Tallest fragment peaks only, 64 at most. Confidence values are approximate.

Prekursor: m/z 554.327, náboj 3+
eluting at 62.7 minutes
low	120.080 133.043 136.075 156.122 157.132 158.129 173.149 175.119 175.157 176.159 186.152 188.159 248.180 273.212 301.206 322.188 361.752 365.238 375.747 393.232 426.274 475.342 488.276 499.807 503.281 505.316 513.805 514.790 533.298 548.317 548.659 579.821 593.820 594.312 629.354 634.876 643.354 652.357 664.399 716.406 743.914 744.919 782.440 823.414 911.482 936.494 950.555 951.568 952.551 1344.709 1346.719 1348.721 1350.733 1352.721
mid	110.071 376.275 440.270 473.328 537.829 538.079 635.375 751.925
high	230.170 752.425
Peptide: (tmt)-YK(tmt)EFC(cam)VK(tmt) [99%]
Mods: a TMT 6/10/11-plex tag on the N-terminus, a TMT 6/10/11-plex tag on K2, carbamidomethylation on C5 and a TMT 6/10/11-plex tag on K7; Molecular formula: C69[13C]12H128N13[15N]3O18S; Monoisotopic mass: 1659.9627 Da; Explained intensity: 36%; Bond coverage: 6 of 6; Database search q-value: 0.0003; Source protein: C4b-binding protein alpha chain (C4BPA, Q28065)
Fragment matches: y1 = 376.275 | y2 = 475.342 | y3 = 635.375 | y4 = 782.440 | y5 = 911.482 | y6(2+) = 634.876 | b1 = 393.232 | b2(2+) = 375.747 | b3(2+) = 440.270 | b4(2+) = 513.805 | b5(2+) = 593.820 | b6(2+) = 643.354 | a1 = 365.238 | Imm-F = 120.080 | Imm-C(cam) = 133.043 | Imm-Y = 136.075 | intact tag = 230.170

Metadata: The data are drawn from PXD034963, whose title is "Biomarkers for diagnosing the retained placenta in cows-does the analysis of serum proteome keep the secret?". Origin (species): Bos taurus. Sample details: material: serum; time: 12-24 h after calving; mixed groups: retained placenta and physiologic puerperium samples plus pooled internal standard. Protein digestion was performed with trypsin. These spectra were measured on Q Exactive.